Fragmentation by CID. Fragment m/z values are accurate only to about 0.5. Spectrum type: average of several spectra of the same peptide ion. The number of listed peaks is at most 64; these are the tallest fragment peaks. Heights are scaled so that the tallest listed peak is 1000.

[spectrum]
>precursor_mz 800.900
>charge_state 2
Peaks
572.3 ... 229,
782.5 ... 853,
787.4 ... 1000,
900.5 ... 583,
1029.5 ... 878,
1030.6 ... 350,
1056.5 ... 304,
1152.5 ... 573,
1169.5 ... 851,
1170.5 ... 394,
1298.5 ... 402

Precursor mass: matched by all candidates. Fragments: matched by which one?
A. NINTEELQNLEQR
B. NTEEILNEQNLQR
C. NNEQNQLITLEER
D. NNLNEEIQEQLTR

A, that is, NINTEELQNLEQR. For the b and y ions, the match counts are 7 for A, 2 for B, 0 for C and 0 for D.

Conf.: 99%
Annotated peaks: 572.3 = b5; 787.4 = y6; 900.5 = y7; 1029.5 = y8; 1030.6 = y8 isotope; 1056.5 = b9; 1152.5 = b10-17; 1169.5 = b10; 1170.5 = b10 isotope; 1298.5 = b11